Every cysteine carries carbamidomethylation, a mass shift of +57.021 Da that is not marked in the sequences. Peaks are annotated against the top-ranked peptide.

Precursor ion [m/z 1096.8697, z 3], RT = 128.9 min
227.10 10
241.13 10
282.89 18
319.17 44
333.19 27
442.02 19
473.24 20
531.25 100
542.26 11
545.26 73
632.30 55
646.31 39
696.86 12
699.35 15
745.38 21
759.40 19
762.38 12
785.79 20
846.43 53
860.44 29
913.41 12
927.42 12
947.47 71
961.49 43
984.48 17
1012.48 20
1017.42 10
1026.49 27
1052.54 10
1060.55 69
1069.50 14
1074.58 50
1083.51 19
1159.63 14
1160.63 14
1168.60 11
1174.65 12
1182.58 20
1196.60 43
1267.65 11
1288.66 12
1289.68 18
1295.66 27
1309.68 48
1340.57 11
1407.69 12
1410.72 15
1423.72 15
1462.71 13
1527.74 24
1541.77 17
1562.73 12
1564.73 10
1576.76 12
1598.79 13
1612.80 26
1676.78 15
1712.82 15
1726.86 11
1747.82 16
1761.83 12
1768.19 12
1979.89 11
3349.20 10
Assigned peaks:
y3+	319.17
y5+	531.25
y6+	632.30
y7+	745.38
y8+	846.43
y9+	947.47
y10+	1060.55
y11+	1159.63
y12+	1288.66
y14+	1562.73
y15+	1676.78
y16+	1747.82
y18+	1979.89
b4+	473.24
b8+	927.42
b9+	1026.49
b10+	1083.51
b10++	542.26
b11+	1196.60
b12+	1309.68
b13+	1410.72
b14+	1541.77
b15+	1612.80
b16+	1726.86
b2-NH3+	241.13
b13-H2O++	696.86
b14-H2O++	762.38
a11+	1168.60
int PE	227.10
y11+ isotope	1160.63
Peptide candidates: {"TRTNPENNVGLITMANNCEVLTTLTPDSGR": "firm, 99%"}
Backbone bonds with an ion: 19 of 29
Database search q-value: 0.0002
Species: Sparus aurata
Order not fixed by the main ion series: T1-N4, P5-N8, N17-C18, P26-D27, S28-R30

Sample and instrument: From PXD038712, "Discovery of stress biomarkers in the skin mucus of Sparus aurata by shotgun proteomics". The sample was taken from Sparus aurata. Conditions of this sample: material: skin mucus; treatment: hypoxia. Peptides were generated by digestion with trypsin. Spectra were acquired on Q Exactive.